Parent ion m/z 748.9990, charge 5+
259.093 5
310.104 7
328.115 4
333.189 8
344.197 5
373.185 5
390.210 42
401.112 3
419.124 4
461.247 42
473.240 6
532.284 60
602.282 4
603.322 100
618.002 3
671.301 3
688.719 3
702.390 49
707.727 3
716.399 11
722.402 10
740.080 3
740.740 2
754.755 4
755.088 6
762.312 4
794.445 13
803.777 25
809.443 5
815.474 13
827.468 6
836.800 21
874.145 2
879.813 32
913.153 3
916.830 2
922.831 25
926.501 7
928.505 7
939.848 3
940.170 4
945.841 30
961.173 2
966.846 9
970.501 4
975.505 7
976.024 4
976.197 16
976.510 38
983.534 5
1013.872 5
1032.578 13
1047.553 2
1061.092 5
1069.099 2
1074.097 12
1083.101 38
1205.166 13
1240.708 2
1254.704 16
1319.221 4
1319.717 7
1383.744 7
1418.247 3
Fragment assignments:
* 333.189 = y3
* 390.210 = y4
* 461.247 = y5
* 532.284 = y6
* 603.322 = y7
* 702.390 = y8
* 815.474 = y9
* 975.505 = y10
* 809.443 = b14^2
* 926.501 = b16^2
* 618.002 = b16^3
* 1032.578 = b18^2
* 688.719 = b18^3
* 1083.101 = b19^2
* 722.402 = b19^3
* 754.755 = b20^3
* 1205.166 = b21^2
* 803.777 = b21^3
* 1254.704 = b22^2
* 836.800 = b22^3
* 1319.221 = b23^2
* 879.813 = b23^3
* 1383.744 = b24^2
* 922.831 = b24^3
* 1013.872 = b26^3
* 373.185 = y4-17
* 1074.097 = b19-18^2
* 259.093 = internal-EE
* 344.197 = internal-PFV
* 401.112 = internal-EEC(+57.02)-18
* 419.124 = internal-EEC(+57.02)
* 473.240 = internal-PFVE
* 602.282 = internal-PFVEE
* 762.312 = internal-PFVEEC(+57.02)
* 755.088 = b20^3 13C
* 1319.717 = b23^2 13C
Best candidate: VSAIDFRDIMVTIRPHVLTPFVEEC(+57.02)LVAAAGGTR
P(correct): 0.99
Intensity explained: 76%; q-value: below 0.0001; Source protein: Electrogenic aspartate/glutamate antiporter SLC25A13, mitochondrial (Slc25a13, Q9QXX4); Protein's organism: Mus musculus; Measured neutral mass: 3739.959 Da; Order not fixed by the main ion series: V1-R14, P15-H16, V17-L18, G32-R34

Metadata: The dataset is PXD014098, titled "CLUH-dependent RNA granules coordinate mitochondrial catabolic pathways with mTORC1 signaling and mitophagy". Source organism: Mus musculus. Digested with trypsin. Spectra were acquired by HCD fragmentation; the instrument was Q Exactive.